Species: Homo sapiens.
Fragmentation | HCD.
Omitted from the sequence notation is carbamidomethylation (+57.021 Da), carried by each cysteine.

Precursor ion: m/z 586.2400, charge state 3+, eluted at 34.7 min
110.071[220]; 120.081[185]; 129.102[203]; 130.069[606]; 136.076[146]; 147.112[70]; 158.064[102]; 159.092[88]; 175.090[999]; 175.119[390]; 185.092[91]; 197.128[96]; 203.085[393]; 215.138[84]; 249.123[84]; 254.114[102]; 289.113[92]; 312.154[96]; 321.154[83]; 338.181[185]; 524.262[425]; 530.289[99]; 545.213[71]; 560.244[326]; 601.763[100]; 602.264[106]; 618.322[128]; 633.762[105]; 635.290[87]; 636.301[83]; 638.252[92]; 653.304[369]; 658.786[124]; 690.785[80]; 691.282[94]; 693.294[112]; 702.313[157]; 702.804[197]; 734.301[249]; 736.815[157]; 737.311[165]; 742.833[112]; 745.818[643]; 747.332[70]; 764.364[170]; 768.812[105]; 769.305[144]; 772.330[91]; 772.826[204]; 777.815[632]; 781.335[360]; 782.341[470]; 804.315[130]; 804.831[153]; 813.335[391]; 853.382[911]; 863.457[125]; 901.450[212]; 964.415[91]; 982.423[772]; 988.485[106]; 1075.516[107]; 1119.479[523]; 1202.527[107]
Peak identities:
175.119 → y1
338.181 → y2
524.262 → y3
653.304 → y4
782.341 → y5
853.382 → y6
982.423 → y7
1119.479 → y8
560.244 → y8++
633.762 → y9++
690.785 → y10++
734.301 → y11++
777.815 → y12++
813.335 → y13++
203.085 → b2
321.154 → y2-NH3
635.290 → y4-H2O
964.415 → y7-H2O
1202.527 → y9-CH4SO
601.763 → y9-CH4SO++
658.786 → y10-CH4SO++
745.818 → y12-CH4SO++
768.812 → y12-H2O++
769.305 → y12-NH3++
781.335 → y13-CH4SO++
175.090 → a2
289.113 → int SSN
110.071 → immonium H
136.076 → immonium Y
159.092 → immonium W
602.264 → y9-CH4SO++ isotope
691.282 → y10++ isotope
Sequence: MASSNM[Oxidation]HEAEEWYR 0.99
Modified residues: oxidation on M6
Theoretical neutral mass: 1755.6981 Da
Explained intensity: 69%
Bonds covered: 13 of 13
Species: Homo sapiens
Observed mass: 1755.698 Da
Order not fixed by the main ion series: none